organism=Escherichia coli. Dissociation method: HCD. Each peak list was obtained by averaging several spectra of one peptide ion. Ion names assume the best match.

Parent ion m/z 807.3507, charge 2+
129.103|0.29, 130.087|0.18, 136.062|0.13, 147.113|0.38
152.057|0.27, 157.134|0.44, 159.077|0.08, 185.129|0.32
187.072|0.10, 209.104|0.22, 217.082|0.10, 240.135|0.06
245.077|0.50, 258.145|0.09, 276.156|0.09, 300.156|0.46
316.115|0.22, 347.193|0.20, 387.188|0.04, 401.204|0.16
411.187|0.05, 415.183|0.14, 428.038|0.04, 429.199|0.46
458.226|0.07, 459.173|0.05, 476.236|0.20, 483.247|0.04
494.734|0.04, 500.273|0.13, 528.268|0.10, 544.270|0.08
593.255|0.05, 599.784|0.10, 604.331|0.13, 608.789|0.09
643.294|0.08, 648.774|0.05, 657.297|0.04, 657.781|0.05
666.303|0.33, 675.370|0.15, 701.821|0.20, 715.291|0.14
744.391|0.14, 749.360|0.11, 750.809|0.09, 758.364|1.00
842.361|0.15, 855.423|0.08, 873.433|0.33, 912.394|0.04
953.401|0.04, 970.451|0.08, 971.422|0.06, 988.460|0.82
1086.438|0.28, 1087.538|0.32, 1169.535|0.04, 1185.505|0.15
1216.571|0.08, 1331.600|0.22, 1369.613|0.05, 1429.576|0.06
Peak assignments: {"y1-H2O": 129.103, "y1-NH3": 130.087, "y1": 147.113, "a2": 157.134, "int AD-CO": 159.077, "b2": 185.129, "int AD": 187.072, "int DE-CO": 217.082, "int DE": 245.077, "y2-H2O": 258.145, "y2": 276.156, "b3": 300.156, "int ADE": 316.115, "y3": 347.193, "a4": 401.204, "b4-H2O": 411.187, "int ADEV": 415.183, "b4": 429.199, "y4-H2O": 458.226, "int DEVD": 459.173, "y4": 476.236, "y9-H3PO4 2+": 494.734, "a5": 500.273, "b5": 528.268, "y10-H3PO4 2+": 544.270, "y10 2+": 593.255, "y5": 604.331, "y11-H3PO4 2+": 608.789, "b6": 643.294, "y11-H2O 2+": 648.774, "y11 2+": 657.781, "y12-H3PO4 2+": 666.303, "y6": 675.370, "y13-H3PO4 2+": 701.821, "y12 2+": 715.291, "y7-H3PO4": 744.391, "y13 2+": 750.809, "precursor-H3PO4 2+": 758.364, "y7": 842.361, "y8-H3PO4": 873.433, "b9-H3PO4": 912.394, "y8-H2O": 953.401, "y9-H3PO4": 988.460, "y9": 1086.438, "y10-H3PO4": 1087.538, "b11-H3PO4": 1169.535, "y10": 1185.505, "y11-H3PO4": 1216.571, "y12-H3PO4": 1331.600, "b13-H3PO4": 1369.613, "y12": 1429.576}
Possible peptides:
* LADEVDES[Phospho]AKEAEK, 0.99
Calculated mass: 1612.6869 Da; Bonds covered: 13 of 13; From protein: Chaperone protein HtpG (htpG, P0A6Z3); Species: Escherichia coli; Order not shown by the fragments: none